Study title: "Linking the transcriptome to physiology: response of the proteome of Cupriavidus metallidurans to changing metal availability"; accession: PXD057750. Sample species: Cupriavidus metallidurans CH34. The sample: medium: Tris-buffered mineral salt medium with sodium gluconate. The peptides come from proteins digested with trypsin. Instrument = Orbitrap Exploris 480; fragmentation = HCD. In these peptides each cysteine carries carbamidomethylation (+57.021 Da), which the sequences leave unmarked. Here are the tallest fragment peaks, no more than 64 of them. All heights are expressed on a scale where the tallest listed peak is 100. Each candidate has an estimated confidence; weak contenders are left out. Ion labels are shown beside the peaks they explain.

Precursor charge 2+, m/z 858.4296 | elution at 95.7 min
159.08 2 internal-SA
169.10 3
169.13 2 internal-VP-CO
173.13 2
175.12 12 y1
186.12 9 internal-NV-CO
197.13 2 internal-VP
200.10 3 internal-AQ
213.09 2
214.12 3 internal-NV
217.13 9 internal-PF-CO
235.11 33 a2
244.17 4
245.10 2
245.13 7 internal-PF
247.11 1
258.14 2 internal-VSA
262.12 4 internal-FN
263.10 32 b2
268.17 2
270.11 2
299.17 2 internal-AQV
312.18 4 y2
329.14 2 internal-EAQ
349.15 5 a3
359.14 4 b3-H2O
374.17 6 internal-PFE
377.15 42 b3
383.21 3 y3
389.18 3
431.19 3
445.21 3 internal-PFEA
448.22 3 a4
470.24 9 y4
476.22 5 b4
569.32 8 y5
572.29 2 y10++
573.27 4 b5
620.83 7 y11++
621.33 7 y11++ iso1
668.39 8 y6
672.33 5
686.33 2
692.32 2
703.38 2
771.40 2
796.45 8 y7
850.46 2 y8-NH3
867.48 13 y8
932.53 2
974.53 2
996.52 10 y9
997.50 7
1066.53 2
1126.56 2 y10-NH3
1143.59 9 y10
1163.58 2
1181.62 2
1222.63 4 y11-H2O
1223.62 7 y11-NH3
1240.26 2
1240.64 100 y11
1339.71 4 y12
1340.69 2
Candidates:
* DFNVPFEAQVVSAHR: near certain
Molecular formula: C77H114N22O23; Theoretical neutral mass: 1714.8427 Da; Error: +1.1 ppm; Matched intensity: 87%; Cleavages seen: 13 of 14; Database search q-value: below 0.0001; Protein match: N5-carboxyaminoimidazole ribonucleotide mutase (purE, Q1LR35); Protein positions: 31-45; Protein's organism: Cupriavidus metallidurans; Stretches of unproven order: D1-F2